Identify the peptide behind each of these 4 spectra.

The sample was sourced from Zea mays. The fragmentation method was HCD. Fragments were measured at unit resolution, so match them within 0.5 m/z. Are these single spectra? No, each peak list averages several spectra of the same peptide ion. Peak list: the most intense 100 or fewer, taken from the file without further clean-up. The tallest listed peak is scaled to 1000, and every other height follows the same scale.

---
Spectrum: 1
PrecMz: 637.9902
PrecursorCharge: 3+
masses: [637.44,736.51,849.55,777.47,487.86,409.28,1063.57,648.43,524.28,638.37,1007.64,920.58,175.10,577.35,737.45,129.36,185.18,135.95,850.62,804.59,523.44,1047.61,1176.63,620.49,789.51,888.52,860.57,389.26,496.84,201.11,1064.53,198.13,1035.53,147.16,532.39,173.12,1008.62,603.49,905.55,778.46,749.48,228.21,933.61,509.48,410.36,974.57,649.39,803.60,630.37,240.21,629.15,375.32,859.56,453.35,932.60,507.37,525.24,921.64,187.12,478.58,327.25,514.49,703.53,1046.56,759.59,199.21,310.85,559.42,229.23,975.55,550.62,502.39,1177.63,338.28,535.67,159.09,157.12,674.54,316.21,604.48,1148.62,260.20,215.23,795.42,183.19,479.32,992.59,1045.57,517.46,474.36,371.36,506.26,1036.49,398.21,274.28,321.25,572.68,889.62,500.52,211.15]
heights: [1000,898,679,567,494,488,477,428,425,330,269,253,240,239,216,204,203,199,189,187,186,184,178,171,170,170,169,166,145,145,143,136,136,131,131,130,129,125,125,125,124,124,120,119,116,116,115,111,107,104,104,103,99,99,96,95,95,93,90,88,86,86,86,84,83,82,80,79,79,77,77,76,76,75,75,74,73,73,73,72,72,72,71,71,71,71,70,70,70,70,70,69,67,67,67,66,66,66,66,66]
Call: ERGYAAEQSALVIDAYR
Match confidence: 99%
Calculated monoisotopic mass: 1910.9486 Da
Explained intensity: 51%
Cleavages seen: 11 of 16
Ion assignments: 175.10 y1, 338.28 y2, 409.28 y3, 524.28 y4, 736.51 y6, 849.55 y7, 920.58 y8, 1007.64 y9, 577.35 b5, 648.43 b6, 777.47 b7, 389.26 b7(2+), 905.55 b8, 453.35 b8(2+), 992.59 b9, 496.84 b9(2+), 1063.57 b10, 532.39 b10(2+), 1176.63 b11, 321.25 y2-17, 630.37 b6-18, 487.86 b9-18(2+), 1045.57 b10-18, 523.44 b10-18(2+), 410.36 y3 isotope, 525.24 y4 isotope, 649.39 b6 isotope, 737.45 y6 isotope, 778.46 b7 isotope, 850.62 y7 isotope, 921.64 y8 isotope, 1008.62 y9 isotope, 1064.53 b10 isotope, 1177.63 b11 isotope

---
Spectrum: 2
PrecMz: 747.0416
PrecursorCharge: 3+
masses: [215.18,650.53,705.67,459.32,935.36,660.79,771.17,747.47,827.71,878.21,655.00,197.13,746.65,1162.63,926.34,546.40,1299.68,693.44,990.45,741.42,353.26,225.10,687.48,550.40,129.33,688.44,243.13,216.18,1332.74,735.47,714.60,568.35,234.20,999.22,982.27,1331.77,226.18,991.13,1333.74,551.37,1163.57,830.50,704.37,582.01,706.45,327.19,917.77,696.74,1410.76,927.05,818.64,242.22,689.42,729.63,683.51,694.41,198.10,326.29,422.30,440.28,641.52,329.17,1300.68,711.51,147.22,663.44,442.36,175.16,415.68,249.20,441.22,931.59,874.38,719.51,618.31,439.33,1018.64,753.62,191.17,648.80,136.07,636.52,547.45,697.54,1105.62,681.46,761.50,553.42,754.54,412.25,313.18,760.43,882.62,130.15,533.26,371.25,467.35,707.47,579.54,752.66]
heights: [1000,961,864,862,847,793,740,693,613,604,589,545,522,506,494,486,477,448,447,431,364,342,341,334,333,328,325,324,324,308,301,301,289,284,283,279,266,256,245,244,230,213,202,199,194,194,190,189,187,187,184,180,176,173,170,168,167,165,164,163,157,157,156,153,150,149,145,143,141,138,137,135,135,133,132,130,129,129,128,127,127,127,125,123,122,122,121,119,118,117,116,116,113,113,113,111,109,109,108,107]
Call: ELQNTLIQHGSSTHFSPQSK
Match confidence: 99%
Calculated monoisotopic mass: 2238.1029 Da
Explained intensity: 48%
Cleavages seen: 18 of 19
Ion assignments: 147.22 y1, 234.20 y2, 459.32 y4, 546.40 y5, 693.44 y6, 830.50 y7, 931.59 y8, 1018.64 y9, 1105.62 y10, 553.42 y10(2+), 1162.63 y11, 582.01 y11(2+), 1299.68 y12, 650.53 y12(2+), 714.60 y13(2+), 771.17 y14(2+), 827.71 y15(2+), 878.21 y16(2+), 935.36 y17(2+), 999.22 y18(2+), 704.37 y19(3+), 243.13 b2, 371.25 b3, 655.00 b12(2+), 705.67 b13(2+), 818.64 y15-18(2+), 353.26 b3-18, 467.35 b4-18, 681.46 b6-18, 215.18 a2, 741.42 precursor-18(3+), 547.45 y5 isotope, 694.41 y6 isotope, 1163.57 y11 isotope, 1300.68 y12 isotope

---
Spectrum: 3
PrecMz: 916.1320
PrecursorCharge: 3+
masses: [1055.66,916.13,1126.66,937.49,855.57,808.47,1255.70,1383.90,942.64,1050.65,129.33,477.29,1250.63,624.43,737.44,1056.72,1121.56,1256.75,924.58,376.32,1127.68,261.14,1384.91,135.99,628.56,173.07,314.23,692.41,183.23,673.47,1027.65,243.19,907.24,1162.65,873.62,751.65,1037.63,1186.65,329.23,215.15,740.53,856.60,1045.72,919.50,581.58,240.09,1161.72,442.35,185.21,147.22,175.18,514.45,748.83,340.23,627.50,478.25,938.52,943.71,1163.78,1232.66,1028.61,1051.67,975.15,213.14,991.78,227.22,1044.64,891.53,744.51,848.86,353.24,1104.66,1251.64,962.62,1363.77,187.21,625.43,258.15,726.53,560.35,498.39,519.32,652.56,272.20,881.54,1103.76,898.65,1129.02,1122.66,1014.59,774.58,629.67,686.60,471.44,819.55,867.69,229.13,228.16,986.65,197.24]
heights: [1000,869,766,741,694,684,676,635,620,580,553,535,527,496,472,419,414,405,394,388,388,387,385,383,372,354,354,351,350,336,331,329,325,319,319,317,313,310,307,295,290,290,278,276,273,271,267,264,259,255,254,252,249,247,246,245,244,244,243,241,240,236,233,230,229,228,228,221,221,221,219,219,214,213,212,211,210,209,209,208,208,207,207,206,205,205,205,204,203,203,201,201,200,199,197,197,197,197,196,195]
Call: EVLRELDSIAEQIEAIEALM[Oxidation]TN[Deamidated]GGK
Match confidence: 99%
Calculated monoisotopic mass: 2745.3742 Da
Explained intensity: 53%
Cleavages seen: 21 of 24
Ion assignments: 147.22 y1, 261.14 y3, 376.32 y4, 477.29 y5, 624.43 y6, 737.44 y7, 808.47 y8, 937.49 y9, 1050.65 y10, 1121.56 y11, 1250.63 y12, 1363.77 y13, 229.13 b2, 498.39 b4, 627.50 b5, 740.53 b6, 855.57 b7, 942.64 b8, 1055.66 b9, 1126.66 b10, 1255.70 b11, 628.56 b11(2+), 1383.90 b12, 692.41 b12(2+), 187.21 y2-17, 243.19 y3-18, 919.50 y9-18, 1232.66 y12-18, 924.58 b8-18, 1037.63 b9-18, 314.23 a3 or b5(2+), 625.43 y6 isotope, 856.60 b7 isotope, 938.52 y9 isotope, 943.71 b8 isotope, 1051.67 y10 isotope, 1056.72 b9 isotope, 1122.66 y11 isotope, 1127.68 b10 isotope, 1251.64 y12 isotope, 1256.75 b11 isotope, 1384.91 b12 isotope

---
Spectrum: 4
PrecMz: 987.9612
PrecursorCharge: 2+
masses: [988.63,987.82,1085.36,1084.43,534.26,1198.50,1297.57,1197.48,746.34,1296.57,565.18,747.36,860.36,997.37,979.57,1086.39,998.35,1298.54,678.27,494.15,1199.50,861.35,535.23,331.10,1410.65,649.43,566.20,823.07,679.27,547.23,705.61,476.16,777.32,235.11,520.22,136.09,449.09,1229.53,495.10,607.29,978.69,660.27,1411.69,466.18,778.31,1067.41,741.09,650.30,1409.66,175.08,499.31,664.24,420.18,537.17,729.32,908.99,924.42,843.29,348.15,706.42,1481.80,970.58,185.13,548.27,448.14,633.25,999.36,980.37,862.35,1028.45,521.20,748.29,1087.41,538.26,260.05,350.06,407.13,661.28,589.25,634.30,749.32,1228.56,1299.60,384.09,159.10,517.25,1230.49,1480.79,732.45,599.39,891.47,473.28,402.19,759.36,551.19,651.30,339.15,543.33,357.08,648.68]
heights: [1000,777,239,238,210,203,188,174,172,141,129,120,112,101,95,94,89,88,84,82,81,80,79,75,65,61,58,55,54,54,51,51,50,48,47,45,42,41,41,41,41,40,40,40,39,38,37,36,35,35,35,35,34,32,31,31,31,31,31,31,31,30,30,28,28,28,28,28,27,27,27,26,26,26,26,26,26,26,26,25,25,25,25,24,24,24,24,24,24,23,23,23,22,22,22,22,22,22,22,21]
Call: ASGDYAIVISHNPDN[Deamidated]GTSR
Match confidence: 85%
Alternative assignments: ASGDYAIVISHN[Deamidated]PDNGTSR (prob. 15%)
The peaks do not settle the modification site.
Calculated monoisotopic mass: 1973.9079 Da
Explained intensity: 36%
Cleavages seen: 13 of 18
Ion assignments, taking the likeliest candidate: 175.08 y1, 420.18 y4, 535.23 y5, 861.35 y8, 998.35 y9, 1085.36 y10, 543.33 y10(2+), 1198.50 y11, 1297.57 y12, 649.43 y12(2+), 1410.65 y13, 1481.80 y14, 823.07 y15(2+), 908.99 y17(2+), 159.10 b2, 331.10 b4, 494.15 b5, 565.18 b6, 678.27 b7, 777.32 b8, 1228.56 b12, 402.19 y4-18, 517.25 y5-18, 633.25 y6-17, 729.32 y7-18, 843.29 y8-18, 1067.41 y10-18, 476.16 b5-18, 547.23 b6-18, 660.27 b7-18, 759.36 b8-18, 466.18 a5, 537.17 a6, 136.09 immonium Y, 566.20 b6 isotope, 862.35 y8 isotope, 999.36 y9 isotope, 1086.39 y10 isotope, 1199.50 y11 isotope, 1298.54 y12 isotope, 1411.69 y13 isotope